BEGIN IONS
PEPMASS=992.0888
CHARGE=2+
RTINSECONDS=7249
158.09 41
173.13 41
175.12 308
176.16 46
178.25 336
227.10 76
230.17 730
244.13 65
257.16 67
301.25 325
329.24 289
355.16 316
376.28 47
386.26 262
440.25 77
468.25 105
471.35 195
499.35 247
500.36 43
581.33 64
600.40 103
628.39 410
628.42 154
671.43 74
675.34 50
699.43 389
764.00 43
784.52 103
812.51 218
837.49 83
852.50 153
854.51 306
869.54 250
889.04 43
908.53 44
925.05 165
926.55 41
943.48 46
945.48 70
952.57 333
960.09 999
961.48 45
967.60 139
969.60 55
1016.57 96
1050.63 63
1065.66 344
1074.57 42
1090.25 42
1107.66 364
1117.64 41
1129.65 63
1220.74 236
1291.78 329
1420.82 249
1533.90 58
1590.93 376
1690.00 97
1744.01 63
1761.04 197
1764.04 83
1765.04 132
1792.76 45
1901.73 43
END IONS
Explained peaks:
y1+ +R 175.12
y4+ +LIV 500.36
y5+ +Q 628.42
y7+ +PE 854.51
y8+ +L 967.60
b1+ +[+229.1629]-V 329.24
b2+ +G 386.26
b3+ +L 499.35
b4+ +E 628.39
b5+ +A 699.43
b6+ +L 812.51
b7+ +G 869.54
b8+ +M[+15.9949] 1016.57
b9+ +L 1129.65
y1-NH3+ 158.09
y2-NH3+ 257.16
y7-NH3+ 837.49
y9-CH4SO+ 1050.63
y10-CH4SO+ 1107.66
y11-CH4SO+ 1220.74
y12-CH4SO+ 1291.78
y13-CH4SO+ 1420.82
y14-CH4SO+ 1533.90
y15-CH4SO+ 1590.93
b8-CH4SO+ 952.57
b9-CH4SO+ 1065.66
a1+ 301.25
a3+ 471.35
a4+ 600.40
a5+ 671.43
a6+ 784.52
p-CH4SO++ 960.09
int. PEQ 355.16
int. LPEQ 468.25
int. PEQLI 581.33
whole tag 230.17
Possible identities: {"[+229.1629]-VGLEALGM[+15.9949]LPEQLIVR": 0.99}
Molecular formula: C86[13C]4H156N21[15N]O25S; Monoisotopic mass: 1982.1437 Da; Precursor error: +9.7 ppm; Explained intensity: 80%; Backbone bonds with an ion: 12 of 15; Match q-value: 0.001; Residues the ladder does not order: P10-E11, L13-V15

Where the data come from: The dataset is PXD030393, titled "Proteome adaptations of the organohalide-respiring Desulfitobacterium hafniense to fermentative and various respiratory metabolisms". The material is from Desulfitobacterium hafniense DCB-2. Conditions of this sample: strain: DCB-2; material: cells; extract: OFF-Gel peptide fraction; fraction: 02. Digest: trypsin. The measurements used Orbitrap Fusion Lumos as the mass spectrometer and HCD for fragmentation.